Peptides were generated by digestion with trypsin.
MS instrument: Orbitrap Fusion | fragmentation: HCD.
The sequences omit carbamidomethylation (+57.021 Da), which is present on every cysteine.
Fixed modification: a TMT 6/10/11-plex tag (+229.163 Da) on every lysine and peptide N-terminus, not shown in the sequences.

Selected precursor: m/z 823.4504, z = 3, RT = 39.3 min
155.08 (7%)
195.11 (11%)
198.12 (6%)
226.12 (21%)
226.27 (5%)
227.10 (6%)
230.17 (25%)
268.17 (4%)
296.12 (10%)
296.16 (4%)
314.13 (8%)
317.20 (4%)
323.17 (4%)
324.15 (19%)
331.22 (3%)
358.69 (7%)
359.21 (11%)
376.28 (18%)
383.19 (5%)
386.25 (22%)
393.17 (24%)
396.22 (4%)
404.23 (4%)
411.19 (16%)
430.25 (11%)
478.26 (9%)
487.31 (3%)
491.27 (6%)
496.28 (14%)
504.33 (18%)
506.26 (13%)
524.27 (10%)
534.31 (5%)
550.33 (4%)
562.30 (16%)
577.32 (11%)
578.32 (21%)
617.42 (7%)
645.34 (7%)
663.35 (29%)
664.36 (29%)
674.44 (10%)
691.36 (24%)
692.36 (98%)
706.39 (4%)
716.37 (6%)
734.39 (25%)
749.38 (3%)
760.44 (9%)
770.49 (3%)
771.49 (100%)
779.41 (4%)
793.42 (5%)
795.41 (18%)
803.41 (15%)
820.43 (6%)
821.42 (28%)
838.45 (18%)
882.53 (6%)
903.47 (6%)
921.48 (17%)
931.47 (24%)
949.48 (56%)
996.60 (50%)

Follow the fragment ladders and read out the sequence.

With a charge of 3+, the precursor at m/z 823.4504 amounts to 2467.329 Da as a neutral molecule.

In the y series, reading runs from the C-terminus and begins at water plus a proton (19.018):
y1 376.28: +357.26 = K(+229.16)
y2 504.33: +128.05 = Q
y3 617.42: +113.09 = L/I
y4 674.44: +57.02 = G
y5 771.49: +97.05 = P
y7 996.60: +225.11 = possibly P + Q
Subtracting the last y ion from MH+: 1471.74 = a stretch that the mass alone does not identify

The b series is read from the N-terminus and starts from a proton (1.007):
b1 317.20: +316.19 = S with the terminal +229.16
b2 404.23: +87.03 = S
b3 491.27: +87.04 = S
b4 562.30: +71.03 = A
b5 663.35: +101.05 = T
b6 734.39: +71.04 = A
b7 821.42: +87.03 = S
b8 949.48: +128.06 = Q

Joining the ladders at b 949.48 and y 996.60: 523.26 = a stretch that the mass alone does not identify

So far the sequence reads SSSATASQ{523.26}{225.11}PGLQK, with masses in place of the unread parts. L = Leu or Ile.

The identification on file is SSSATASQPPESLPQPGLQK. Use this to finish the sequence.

Gap 523.26 -> PPESL (523.264)
Gap 225.11 -> PQ (225.111)
Whole peptide: calculated 2467.332 Da, measured 2467.329.

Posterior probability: 0.99
Fragment ions: 771.49 [y(5)] | 949.48 [b(8)] | 996.60 [y(7)] | 663.35 [b(5)] | 821.42 [b(7)] | 230.17 [cleaved tag] | 734.39 [b(6)] | 931.47 [b(8)-H2O] | 386.25 [y(5)++] | 226.12 [QP internal] | 324.15 [PPE internal] | 504.33 [y(2)] | 376.28 [y(1)] | 921.48 [a(8)] | 411.19 [PPES internal] | 562.30 [b(4)] | 803.41 [b(7)-H2O] | 195.11 [PP internal] | 296.12 [PES-H2O internal] | 524.27 [PPESL internal] | 674.44 [y(4)] | 760.44 [y(12)++] | 314.13 [PES internal] | 645.34 [b(5)-H2O] | 155.08 [PG internal] | 617.42 [y(3)] | 491.27 [b(3)] | 227.10 [PE internal] | 716.37 [b(6)-H2O] | 198.12 [QP-CO internal] | 882.53 [y(6)-NH3] | 534.31 [a(4)] | 793.42 [a(7)] | 323.17 [QPP internal] | 706.39 [a(6)] | 268.17 [PGL internal] | 404.23 [b(2)] | 396.22 [QPGL internal] | 317.20 [b(1)] | 487.31 [y(2)-NH3]